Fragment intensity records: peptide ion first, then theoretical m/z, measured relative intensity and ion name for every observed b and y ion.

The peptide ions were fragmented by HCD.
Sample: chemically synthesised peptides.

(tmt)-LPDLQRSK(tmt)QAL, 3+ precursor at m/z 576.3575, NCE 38
796.48,0.030(b5) 775.49,0.060(y5) 692.91,0.460(y10(2+)) 688.46,0.030(y4) 668.42,0.090(b4)
644.38,0.030(y9(2+)) 586.87,1.000(y8(2+)) 555.33,0.670(b3) 530.33,0.120(y7(2+)) 476.79,0.050(b6(2+))
466.30,0.030(y6(2+)) 343.25,0.430(b1) 203.14,0.020(y2) 132.10,0.020(y1)

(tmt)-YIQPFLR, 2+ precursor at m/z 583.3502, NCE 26
991.58,0.330(b6) 878.50,0.280(b5) 773.47,0.270(y6) 660.38,0.150(y5) 634.38,0.770(b3)
532.32,0.220(y4) 506.32,0.220(b2) 393.23,0.360(b1) 288.20,0.060(y2) 175.12,1.000(y1)

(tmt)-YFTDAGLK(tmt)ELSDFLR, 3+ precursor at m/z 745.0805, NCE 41
1693.93,0.010(y13) 1592.88,0.020(y12) 1477.86,0.030(y11) 1236.71,0.030(y8) 1030.06,0.070(b14(2+))
997.52,0.090(b7) 973.52,0.050(b13(2+)) 921.00,0.070(y14(2+)) 899.98,0.340(b12(2+)) 884.44,0.220(b6)
879.46,0.090(y7) 847.47,0.040(y13(2+)) 842.47,0.040(b11(2+)) 827.41,0.100(b5) 798.96,0.040(b10(2+))
796.95,0.030(y12(2+)) 756.38,0.620(b4) 750.41,0.180(y6) 742.41,0.170(b9(2+)) 739.43,0.330(y11(2+))
703.91,0.050(y10(2+)) 677.89,0.120(b8(2+)) 675.40,0.010(y9(2+)) 641.35,0.090(b3) 637.33,0.090(y5)
618.86,0.050(y8(2+)) 550.30,0.060(y4) 540.30,0.210(b2) 435.27,1.000(y3) 393.23,0.500(b1)
288.20,0.070(y2) 175.12,0.780(y1)

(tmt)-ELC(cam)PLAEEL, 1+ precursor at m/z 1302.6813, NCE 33
1171.59,0.210(b8) 1042.54,0.300(b7) 913.50,0.390(b6) 842.46,0.440(b5) 831.39,0.040(y7)
729.38,0.100(b4) 671.36,0.150(y6) 632.33,1.000(b3) 472.30,0.410(b2) 359.21,0.400(b1)

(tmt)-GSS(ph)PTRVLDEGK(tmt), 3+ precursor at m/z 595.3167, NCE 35
889.52,0.090(y6) 790.45,0.130(y5) 677.37,0.200(y4) 622.36,1.000(y9(2+)) 611.81,0.120(b9(2+))
573.84,0.040(y8(2+)) 562.34,0.670(y3) 541.22,0.040(b3) 523.31,0.120(y7(2+)) 497.75,0.050(b7(2+))
448.22,0.100(b6(2+)) 433.30,0.180(y2) 376.28,0.230(y1) 374.22,0.020(b2) 287.19,0.050(b1)

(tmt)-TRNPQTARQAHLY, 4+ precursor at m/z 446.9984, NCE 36
745.91,0.060(b11(2+)) 677.38,0.130(b10(2+)) 641.86,0.020(b9(2+)) 577.83,0.050(b8(2+)) 535.30,0.050(b12(3+))
499.78,0.030(b7(2+)) 497.61,1.000(b11(3+)) 464.26,0.030(b6(2+)) 451.92,0.300(b10(3+)) 428.24,0.120(b9(3+))
413.74,0.030(b5(2+)) 385.56,0.080(b8(3+)) 349.71,0.010(b4(2+)) 331.22,0.010(b1) 301.18,0.090(b3(2+))
295.17,0.070(y2) 244.16,0.060(b2(2+)) 182.08,0.170(y1)

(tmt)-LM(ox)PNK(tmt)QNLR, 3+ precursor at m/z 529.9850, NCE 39
1098.66,0.044(y7) 707.42,0.033(b8(2+)) 701.39,0.022(b4) 650.88,0.133(b7(2+)) 623.35,0.056(y8(2+))
593.85,0.067(b6(2+)) 549.83,0.689(y7(2+)) 529.83,0.156(b5(2+)) 501.31,0.033(y6(2+)) 490.29,0.189(b2)
444.28,0.044(y5(2+)) 402.25,0.067(y3) 343.25,0.533(b1) 288.20,0.100(y2) 175.12,1.000(y1)

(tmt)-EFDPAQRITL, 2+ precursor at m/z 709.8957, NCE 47
917.46,0.030(b6) 798.48,0.500(y7) 789.40,0.100(b5) 718.36,0.060(b4) 701.43,0.020(y6)
630.39,0.040(y5) 621.31,1.000(b3) 537.28,0.020(b7(2+)) 506.28,0.200(b2) 502.33,0.040(y4)
359.21,0.460(b1) 233.15,0.070(y2) 132.10,0.020(y1)